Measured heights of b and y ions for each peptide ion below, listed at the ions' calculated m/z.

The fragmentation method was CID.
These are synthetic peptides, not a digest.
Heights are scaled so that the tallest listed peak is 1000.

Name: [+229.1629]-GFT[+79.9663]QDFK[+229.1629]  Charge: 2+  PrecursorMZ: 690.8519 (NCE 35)
287.192 [30] (b(1))
376.276 [110] (y(1))
434.260 [70] (b(2))
523.344 [1000] (y(2))
615.274 [90] (b(3))
638.371 [110] (y(3))
743.333 [30] (b(4))
766.430 [680] (y(4))
858.360 [530] (b(5))
1005.428 [50] (b(6))

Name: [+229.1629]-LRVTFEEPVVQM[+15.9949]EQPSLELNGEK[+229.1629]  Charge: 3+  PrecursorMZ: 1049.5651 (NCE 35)
343.254 [22] (b(1))
376.276 [78] (y(1))
488.295 [33] (b(6)²⁺)
516.300 [11] (y(7)²⁺)
552.816 [33] (b(7)²⁺)
562.340 [89] (y(3))
601.343 [44] (b(8)²⁺)
608.343 [100] (y(9)²⁺)
650.877 [56] (b(9)²⁺)
672.372 [22] (y(10)²⁺)
676.383 [122] (y(4))
699.471 [22] (b(4))
700.411 [67] (b(10)²⁺)
736.893 [11] (y(11)²⁺)
764.440 [100] (b(11)²⁺)
789.467 [122] (y(5))
810.411 [22] (y(12)²⁺)
837.958 [67] (b(12)²⁺)
846.540 [33] (b(5))
874.440 [67] (y(13)²⁺)
902.479 [244] (b(13)²⁺)
918.509 [156] (y(6))
923.975 [89] (y(14)²⁺)
966.509 [522] (b(14)²⁺)
973.509 [33] (y(15)²⁺)
975.582 [156] (b(6))
1015.035 [222] (b(15)²⁺)
1022.035 [1000] (y(16)²⁺)
1031.593 [500] (y(7))
1058.551 [33] (b(16)²⁺)
1086.556 [11] (y(17)²⁺)
1104.625 [111] (b(7))
1115.093 [44] (b(17)²⁺)
1118.625 [67] (y(8))
1151.078 [33] (y(18)²⁺)
1179.614 [111] (b(18)²⁺)
1201.678 [11] (b(8))
1215.678 [433] (y(9))
1224.612 [11] (y(19)²⁺)
1236.156 [89] (b(19)²⁺)
1275.136 [22] (y(20)²⁺)
1293.178 [44] (b(20)²⁺)
1300.746 [78] (b(9))
1321.688 [11] (b(21)²⁺)
1324.670 [22] (y(21)²⁺)
1343.737 [67] (y(10))
1386.210 [56] (b(22)²⁺)
1399.815 [89] (b(10))
1402.721 [22] (y(22)²⁺)
1472.779 [44] (y(11))
1527.873 [56] (b(11))
1619.815 [33] (y(12))
1674.909 [22] (b(12))
1803.951 [11] (b(13))
1932.010 [44] (b(14))

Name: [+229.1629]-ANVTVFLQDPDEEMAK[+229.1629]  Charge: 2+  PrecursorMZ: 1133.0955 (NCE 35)
376.276 [40] (y(1))
415.250 [60] (b(2))
447.313 [30] (y(2))
514.319 [90] (b(3))
578.353 [40] (y(3))
615.366 [140] (b(4))
707.396 [50] (y(4))
714.435 [210] (b(5))
836.439 [190] (y(5))
861.503 [200] (b(6))
951.465 [10] (y(6))
974.587 [160] (b(7))
1048.518 [1000] (y(7))
1102.646 [140] (b(8))
1163.545 [130] (y(8))
1217.673 [670] (b(9))
1291.604 [70] (y(9))
1404.688 [110] (y(10))
1429.752 [70] (b(11))
1551.756 [200] (y(11))
1558.795 [20] (b(12))
1650.825 [50] (y(12))
1687.838 [20] (b(13))
1751.872 [60] (y(13))
1818.878 [10] (b(14))
1850.941 [10] (y(14))
1889.915 [20] (b(15))
1964.984 [10] (y(15))

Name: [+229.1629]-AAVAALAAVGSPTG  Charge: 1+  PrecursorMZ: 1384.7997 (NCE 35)
471.313 [110] (b(3))
542.350 [210] (b(4))
613.387 [380] (b(5))
726.471 [540] (b(6))
797.508 [780] (b(7))
868.545 [1000] (b(8))
967.614 [910] (b(9))
1024.635 [390] (b(10))
1084.600 [10] (y(13))
1111.667 [640] (b(11))
1309.768 [60] (b(13))

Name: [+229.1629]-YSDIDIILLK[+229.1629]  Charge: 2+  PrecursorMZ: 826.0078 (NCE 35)
376.276 [270] (y(1))
393.234 [110] (b(1))
480.266 [70] (b(2))
489.360 [260] (y(2))
595.292 [1000] (b(3))
602.444 [350] (y(3))
708.377 [180] (b(4))
715.528 [240] (y(4))
828.612 [290] (y(5))
936.488 [340] (b(6))
943.639 [210] (y(6))
1049.572 [390] (b(7))
1056.723 [600] (y(7))
1162.656 [330] (b(8))
1171.750 [70] (y(8))
1258.782 [200] (y(9))
1275.740 [190] (b(9))

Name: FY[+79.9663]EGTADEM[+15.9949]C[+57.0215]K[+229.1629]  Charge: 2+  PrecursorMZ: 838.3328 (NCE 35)
376.276 [540] (y(1))
391.105 [760] (b(2))
464.209 [60] (y(5)²⁺)
499.728 [40] (y(6)²⁺)
520.148 [730] (b(3))
536.306 [580] (y(2))
550.252 [60] (y(7)²⁺)
577.169 [200] (b(4))
578.762 [90] (y(8)²⁺)
643.284 [540] (y(9)²⁺)
678.217 [120] (b(5))
683.342 [540] (y(3))
749.254 [430] (b(6))
764.799 [260] (y(10)²⁺)
812.384 [970] (y(4))
864.281 [270] (b(7))
927.411 [1000] (y(5))
993.324 [160] (b(8))
998.448 [440] (y(6))
1099.496 [170] (y(7))
1140.359 [210] (b(9))
1156.518 [370] (y(8))
1285.560 [350] (y(9))
1300.390 [20] (b(10))

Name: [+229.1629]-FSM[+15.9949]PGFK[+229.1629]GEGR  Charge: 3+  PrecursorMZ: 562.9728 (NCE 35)
175.119 [27] (y(1))
232.140 [507] (y(2))
377.239 [67] (b(1))
388.235 [27] (y(5)²⁺)
418.204 [40] (y(4))
461.769 [27] (y(6)²⁺)
464.271 [53] (b(2))
538.806 [120] (y(8)²⁺)
611.306 [107] (b(3))
612.324 [40] (y(9)²⁺)
635.357 [147] (b(7)²⁺)
655.840 [53] (y(10)²⁺)
663.868 [53] (b(8)²⁺)
728.389 [1000] (b(9)²⁺)
756.900 [147] (b(10)²⁺)
765.380 [653] (b(5))
775.462 [13] (y(5))

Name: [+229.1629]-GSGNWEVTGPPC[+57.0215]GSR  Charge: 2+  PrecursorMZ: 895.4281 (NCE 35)
287.192 [40] (b(1))
319.172 [30] (y(3))
374.224 [70] (b(2))
431.245 [60] (b(3))
479.203 [30] (y(4))
545.288 [320] (b(4))
576.256 [80] (y(5))
673.309 [430] (y(6))
730.330 [590] (y(7))
731.367 [450] (b(5))
752.336 [10] (y(14)²⁺)
831.378 [720] (y(8))
860.410 [1000] (b(6))
930.446 [710] (y(9))
959.478 [640] (b(7))
1059.489 [340] (y(10))
1060.526 [620] (b(8))
1117.548 [570] (b(9))
1214.600 [70] (b(10))
1245.568 [210] (y(11))
1311.653 [10] (b(11))
1359.611 [70] (y(12))
1416.632 [130] (y(13))
1471.684 [30] (b(12))
1503.665 [100] (y(14))
1528.705 [20] (b(13))
1615.737 [110] (b(14))

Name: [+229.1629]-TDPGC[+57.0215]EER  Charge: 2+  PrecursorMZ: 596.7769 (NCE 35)
175.119 [10] (y(1))
304.162 [70] (y(2))
331.218 [20] (b(1))
374.158 [10] (y(6)²⁺)
446.245 [940] (b(2))
747.309 [1000] (y(6))
760.350 [20] (b(5))
889.392 [90] (b(6))
1018.435 [30] (b(7))

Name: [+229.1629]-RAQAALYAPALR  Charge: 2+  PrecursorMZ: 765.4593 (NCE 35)
288.203 [42] (y(2))
386.271 [333] (b(1))
420.766 [104] (b(6)²⁺)
437.761 [42] (y(8)²⁺)
456.293 [271] (y(4))
457.308 [104] (b(2))
473.279 [21] (y(9)²⁺)
502.298 [229] (b(7)²⁺)
527.330 [188] (y(5))
537.309 [21] (y(10)²⁺)
537.817 [542] (b(8)²⁺)
585.367 [104] (b(3))
586.343 [250] (b(9)²⁺)
621.861 [917] (b(10)²⁺)
656.404 [104] (b(4))
678.404 [667] (b(11)²⁺)
690.393 [188] (y(6))
727.441 [167] (b(5))
803.477 [83] (y(7))
840.525 [208] (b(6))
874.515 [167] (y(8))
945.552 [167] (y(9))
1003.589 [354] (b(7))
1073.610 [250] (y(10))
1074.626 [979] (b(8))
1144.647 [1000] (y(11))
1242.716 [188] (b(10))
1355.800 [854] (b(11))

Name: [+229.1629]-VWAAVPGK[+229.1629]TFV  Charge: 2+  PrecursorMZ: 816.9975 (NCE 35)
329.239 [130] (b(1))
439.271 [10] (y(6)²⁺)
515.318 [120] (b(2))
586.355 [190] (b(3))
634.400 [120] (b(8)²⁺)
652.882 [10] (y(10)²⁺)
657.392 [420] (b(4))
684.924 [110] (b(9)²⁺)
723.460 [30] (y(4))
756.461 [620] (b(5))
758.458 [290] (b(10)²⁺)
780.482 [50] (y(5))
877.534 [1000] (y(6))
976.603 [140] (y(7))
1047.640 [140] (y(8))
1118.677 [120] (y(9))
1304.756 [200] (y(10))

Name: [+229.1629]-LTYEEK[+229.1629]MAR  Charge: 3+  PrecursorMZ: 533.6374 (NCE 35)
175.119 [150] (y(1))
246.156 [30] (y(2))
343.254 [120] (b(1))
367.731 [450] (y(4)²⁺)
377.197 [120] (y(3))
432.252 [1000] (y(5)²⁺)
444.302 [140] (b(2))
496.773 [110] (y(6)²⁺)
578.305 [140] (y(7)²⁺)
607.365 [120] (b(3))
611.858 [670] (b(6)²⁺)
628.829 [440] (y(8)²⁺)
677.378 [760] (b(7)²⁺)
712.897 [860] (b(8)²⁺)
734.454 [310] (y(4))
736.408 [460] (b(4))
863.497 [20] (y(5))
865.450 [170] (b(5))
992.540 [10] (y(6))
1256.651 [10] (y(8))

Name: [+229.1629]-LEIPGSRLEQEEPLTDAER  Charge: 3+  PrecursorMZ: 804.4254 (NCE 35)
343.254 [60] (b(1))
375.199 [320] (y(3))
472.297 [280] (b(2))
490.226 [30] (y(4))
491.798 [80] (b(7)²⁺)
548.340 [30] (b(8)²⁺)
585.381 [260] (b(3))
591.273 [40] (y(5))
612.861 [160] (b(9)²⁺)
676.890 [90] (b(10)²⁺)
682.434 [10] (b(4))
704.357 [20] (y(6))
715.344 [10] (y(12)²⁺)
739.455 [30] (b(5))
741.412 [190] (b(11)²⁺)
793.394 [30] (y(13)²⁺)
805.933 [10] (b(12)²⁺)
826.487 [20] (b(6))
836.910 [10] (y(14)²⁺)
854.459 [40] (b(13)²⁺)
865.421 [20] (y(15)²⁺)
911.001 [100] (b(14)²⁺)
913.948 [280] (y(16)²⁺)
930.453 [120] (y(8))
961.525 [80] (b(15)²⁺)
970.490 [290] (y(17)²⁺)
982.588 [10] (b(7))
1019.039 [1000] (b(16)²⁺)
1035.011 [190] (y(18)²⁺)
1054.557 [90] (b(17)²⁺)
1059.495 [40] (y(9))
1119.079 [390] (b(18)²⁺)
1187.554 [80] (y(10))
1224.715 [20] (b(9))
1316.596 [20] (y(11))
1429.681 [30] (y(12))
1610.859 [30] (b(12))

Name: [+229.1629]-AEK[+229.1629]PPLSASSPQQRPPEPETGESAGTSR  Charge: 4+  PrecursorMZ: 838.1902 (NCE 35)
301.207 [51] (b(1))
354.170 [13] (y(7)²⁺)
394.258 [218] (b(3)²⁺)
420.220 [13] (y(4))
430.250 [115] (b(2))
442.784 [103] (b(4)²⁺)
491.257 [38] (y(5))
497.725 [13] (y(10)²⁺)
546.252 [26] (y(11)²⁺)
547.852 [359] (b(6)²⁺)
578.289 [218] (y(6))
591.368 [295] (b(7)²⁺)
609.626 [13] (y(17)³⁺)
626.887 [218] (b(8)²⁺)
641.977 [26] (y(18)³⁺)
646.039 [474] (b(14)³⁺)
659.299 [26] (y(13)²⁺)
670.403 [256] (b(9)²⁺)
678.390 [26] (b(15)³⁺)
699.998 [103] (y(20)³⁺)
707.332 [141] (y(7))
710.741 [26] (b(16)³⁺)
713.919 [256] (b(10)²⁺)
723.677 [13] (y(21)³⁺)
752.688 [26] (y(22)³⁺)
753.755 [974] (b(17)³⁺)
762.445 [26] (b(11)²⁺)
764.353 [51] (y(8))
785.876 [64] (y(15)²⁺)
786.106 [64] (b(18)³⁺)
787.508 [154] (b(3))
790.382 [13] (y(23)³⁺)
822.733 [51] (y(24)³⁺)
826.475 [64] (b(12)²⁺)
829.120 [244] (b(19)³⁺)
849.906 [26] (y(16)²⁺)
855.084 [90] (y(25)³⁺)
862.802 [64] (b(20)³⁺)
865.401 [167] (y(9))
881.810 [103] (b(21)³⁺)
890.504 [77] (b(13)²⁺)
913.935 [26] (y(17)²⁺)
924.824 [372] (b(22)³⁺)
953.834 [115] (b(23)³⁺)
962.461 [436] (y(18)²⁺)
968.554 [90] (b(14)²⁺)
974.170 [154] (y(26)³⁺)
977.513 [38] (b(24)³⁺)
994.444 [13] (y(10))
996.521 [103] (b(25)³⁺)
1005.977 [128] (y(19)²⁺)
1017.081 [141] (b(15)²⁺)
1030.203 [51] (b(26)³⁺)
1049.493 [308] (y(20)²⁺)
1059.214 [218] (b(27)³⁺)
1065.607 [1000] (b(16)²⁺)
1085.012 [231] (y(21)²⁺)
1091.496 [461] (y(11))
1094.697 [26] (b(6))
1128.528 [526] (y(22)²⁺)
1130.129 [51] (b(17)²⁺)
1178.655 [26] (b(18)²⁺)
1185.070 [64] (y(23)²⁺)
1233.596 [128] (y(24)²⁺)
1252.767 [13] (b(8))
1282.123 [436] (y(25)²⁺)
1317.592 [38] (y(13))
1339.799 [13] (b(9))
1414.645 [231] (y(14))
1426.831 [38] (b(10))